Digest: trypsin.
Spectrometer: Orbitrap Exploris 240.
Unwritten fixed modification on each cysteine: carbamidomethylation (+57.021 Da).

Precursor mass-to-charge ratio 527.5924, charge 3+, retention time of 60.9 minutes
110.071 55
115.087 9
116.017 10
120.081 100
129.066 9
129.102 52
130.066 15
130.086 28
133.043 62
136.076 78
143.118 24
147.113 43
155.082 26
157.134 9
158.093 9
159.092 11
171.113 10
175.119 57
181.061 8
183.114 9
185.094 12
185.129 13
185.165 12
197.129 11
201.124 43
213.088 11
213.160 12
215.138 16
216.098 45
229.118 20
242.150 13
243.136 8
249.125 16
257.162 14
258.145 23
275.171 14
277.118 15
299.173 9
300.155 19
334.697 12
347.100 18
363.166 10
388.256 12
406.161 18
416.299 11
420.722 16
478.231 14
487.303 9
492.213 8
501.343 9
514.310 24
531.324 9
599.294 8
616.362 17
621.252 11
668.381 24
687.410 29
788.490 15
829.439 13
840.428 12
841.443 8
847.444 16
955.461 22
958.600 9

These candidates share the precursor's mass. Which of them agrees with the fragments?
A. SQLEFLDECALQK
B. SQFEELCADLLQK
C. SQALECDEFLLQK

SQFEELCADLLQK, option B. Number of matched b and y ions: 4 for A, 10 for B and 5 for C.

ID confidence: 99%
Peak assignments: {"147.113": "y1", "275.171": "y2", "388.256": "y3", "501.343": "y4", "616.362": "y5", "687.410": "y6", "216.098": "b2", "363.166": "b3", "492.213": "b4", "621.252": "b5", "129.102": "y1-H2O", "130.086": "y1-NH3", "257.162": "y2-H2O", "258.145": "y2-NH3", "300.155": "int(ADL)", "347.100": "int(CAD)", "406.161": "int(FEE)", "120.081": "immonium F", "133.043": "immonium C(cam)"}